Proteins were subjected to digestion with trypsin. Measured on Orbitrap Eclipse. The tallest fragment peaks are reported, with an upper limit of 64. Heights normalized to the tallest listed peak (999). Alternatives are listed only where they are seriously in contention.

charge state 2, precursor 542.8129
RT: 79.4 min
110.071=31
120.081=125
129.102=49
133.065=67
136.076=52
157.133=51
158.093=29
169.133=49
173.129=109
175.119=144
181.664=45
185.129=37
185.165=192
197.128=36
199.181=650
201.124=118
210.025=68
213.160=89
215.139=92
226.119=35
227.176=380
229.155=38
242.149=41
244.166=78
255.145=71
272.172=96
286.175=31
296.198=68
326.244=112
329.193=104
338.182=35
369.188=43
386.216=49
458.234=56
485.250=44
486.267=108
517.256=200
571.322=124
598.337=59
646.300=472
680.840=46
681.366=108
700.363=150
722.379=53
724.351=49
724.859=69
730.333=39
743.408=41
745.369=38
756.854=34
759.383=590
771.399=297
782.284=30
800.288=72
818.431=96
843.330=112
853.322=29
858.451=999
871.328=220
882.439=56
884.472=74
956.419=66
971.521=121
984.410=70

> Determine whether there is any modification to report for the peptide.
No, none to report.

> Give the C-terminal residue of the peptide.
Arginine, written R.

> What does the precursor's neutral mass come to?
1083.611 Da = 2 × (m/z − 1.00728).

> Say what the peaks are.
175.119: y1 +R, 272.172: y2 +P, 386.216: y3 +N, 517.256: y4 +M, 646.300: y5 +E, 759.383: y6 +I, 858.451: y7 +V, 486.267: y8(2+) +I, 227.176: b2 +LI, 326.244: b3 +V, 158.093: y1-NH3, 255.145: y2-NH3, 369.188: y3-NH3, 199.181: a2, 185.165: int(IV-CO), 213.160: int(IV)

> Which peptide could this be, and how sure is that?
#1 LIVIEMNPR: 99%
Looks chimeric with: LSIAELEPGR/2 at m/z 542.80, with 201.124: b2, 329.193: y3, 458.234: y4, 571.322: y5, 700.363: y6, 771.399: y7, 971.521: y9